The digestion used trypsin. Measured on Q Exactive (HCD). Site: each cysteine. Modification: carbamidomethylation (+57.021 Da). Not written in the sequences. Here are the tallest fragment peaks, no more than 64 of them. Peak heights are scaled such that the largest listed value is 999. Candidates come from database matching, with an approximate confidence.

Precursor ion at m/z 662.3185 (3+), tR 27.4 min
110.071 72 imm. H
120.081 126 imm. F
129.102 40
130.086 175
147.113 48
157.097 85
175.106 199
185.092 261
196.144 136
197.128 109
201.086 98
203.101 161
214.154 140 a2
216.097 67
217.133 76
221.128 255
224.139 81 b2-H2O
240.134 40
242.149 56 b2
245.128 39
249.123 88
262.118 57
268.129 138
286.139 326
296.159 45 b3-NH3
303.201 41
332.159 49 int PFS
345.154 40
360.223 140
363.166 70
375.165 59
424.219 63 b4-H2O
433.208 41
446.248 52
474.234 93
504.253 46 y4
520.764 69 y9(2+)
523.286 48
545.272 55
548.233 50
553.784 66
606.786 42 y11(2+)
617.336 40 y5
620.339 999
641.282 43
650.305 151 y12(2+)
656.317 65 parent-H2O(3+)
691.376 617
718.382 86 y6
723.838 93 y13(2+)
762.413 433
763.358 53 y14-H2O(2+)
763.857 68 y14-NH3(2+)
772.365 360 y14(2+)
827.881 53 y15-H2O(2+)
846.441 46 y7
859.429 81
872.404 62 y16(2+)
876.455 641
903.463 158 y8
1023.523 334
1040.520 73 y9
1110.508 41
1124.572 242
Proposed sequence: QLAEPFSGDHGQTLNTNR (confidence 0.99)
Modifications: none
Calculated mass: 1983.9399 Da
Backbone bonds with an ion: 11 of 17
Stretches of unproven order: Q1-L2, A3-E4, G8-D9, N15-R18